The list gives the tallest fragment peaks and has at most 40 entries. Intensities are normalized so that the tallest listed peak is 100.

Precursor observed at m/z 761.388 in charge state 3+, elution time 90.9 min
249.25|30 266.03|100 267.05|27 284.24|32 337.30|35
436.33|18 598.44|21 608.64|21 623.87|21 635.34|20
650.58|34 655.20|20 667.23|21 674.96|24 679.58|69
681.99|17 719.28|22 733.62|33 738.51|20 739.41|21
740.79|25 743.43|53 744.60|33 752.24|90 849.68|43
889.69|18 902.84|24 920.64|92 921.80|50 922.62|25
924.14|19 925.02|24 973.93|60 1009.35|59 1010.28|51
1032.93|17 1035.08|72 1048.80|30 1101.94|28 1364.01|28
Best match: [+57.0215]-AHAVAQVDAWQQLQTFFHK
Match probability: 0.35
Not ruled out: AH[+57.0215]AVAQVDAWQQLQTFFHK (prob. 0.35)
Localization is not certain.
Neutral mass: 2281.142 Da
Peaks accounted for under the best match: 284.24 = y2; 337.30 = b3; 436.33 = b4; 635.34 = b6; 679.58 = y5; 681.99 = b12 2+ or y10 2+; 738.51 = b13 2+; 849.68 = b8; 920.64 = y7 or b9; 924.14 = y15 2+; 973.93 = y16 2+; 1009.35 = y17 2+; 1048.80 = y8

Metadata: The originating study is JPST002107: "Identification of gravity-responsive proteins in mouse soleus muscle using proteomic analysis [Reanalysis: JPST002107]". The sample originates from Mus musculus. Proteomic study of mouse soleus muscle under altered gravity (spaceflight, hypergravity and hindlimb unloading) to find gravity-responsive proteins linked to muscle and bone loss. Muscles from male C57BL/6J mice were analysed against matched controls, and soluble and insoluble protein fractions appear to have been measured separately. The sample: strain: C57BL/6J; material: soleus muscle; treatment: spaceflight. Protease: trypsin. Instrument used: LTQ Orbitrap Elite. MS2 resolution: low (0.5 m/z tolerance).